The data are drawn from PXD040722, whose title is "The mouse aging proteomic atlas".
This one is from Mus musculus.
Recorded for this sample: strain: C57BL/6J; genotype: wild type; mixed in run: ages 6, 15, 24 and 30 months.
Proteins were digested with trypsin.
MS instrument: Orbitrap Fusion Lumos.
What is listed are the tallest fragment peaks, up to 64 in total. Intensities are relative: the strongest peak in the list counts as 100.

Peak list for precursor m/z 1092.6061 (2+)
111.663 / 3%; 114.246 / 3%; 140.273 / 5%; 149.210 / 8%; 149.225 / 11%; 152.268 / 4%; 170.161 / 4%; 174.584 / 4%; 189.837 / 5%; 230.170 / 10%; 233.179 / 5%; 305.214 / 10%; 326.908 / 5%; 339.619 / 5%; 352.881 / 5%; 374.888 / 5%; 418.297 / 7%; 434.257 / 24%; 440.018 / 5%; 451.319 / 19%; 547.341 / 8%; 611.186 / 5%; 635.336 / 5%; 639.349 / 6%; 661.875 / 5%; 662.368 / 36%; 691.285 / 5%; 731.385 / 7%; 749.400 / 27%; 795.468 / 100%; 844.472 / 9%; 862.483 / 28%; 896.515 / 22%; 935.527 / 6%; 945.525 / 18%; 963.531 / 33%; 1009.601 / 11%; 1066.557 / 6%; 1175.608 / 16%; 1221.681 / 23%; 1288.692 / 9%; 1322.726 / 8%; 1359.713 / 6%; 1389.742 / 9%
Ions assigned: 795.468 (y4); 662.368 (b3); 963.531 (b6); 862.483 (b5); 749.400 (b4); 434.257 (b1); 1221.681 (y8); 896.515 (y5); 451.319 (y1); 945.525 (b6-H2O); 1175.608 (b8); 1009.601 (y6); 305.214 (intact tag); 844.472 (b5-H2O); 1288.692 (b9); 1389.742 (b10); 1322.726 (y9); 547.341 (b2); 731.385 (b4-H2O)
Suggested sequence: (tmtpro)-ELDSITPDITPGW(kyn)K(tmtpro), 85%
Mods: a TMTpro tag on the N-terminus, oxidation to kynurenine on W13 and a TMTpro tag on K14; Chemical formula: C86[13C]14H160N18[15N]4O31; Theoretical neutral mass: 2183.1971 Da; Precursor mass error: +0.3 ppm; Bond coverage: 10 of 13; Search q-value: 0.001; Species: Mus musculus; Measured neutral mass: 2183.198 Da; Order taken from the database: P7-D8, P11-W13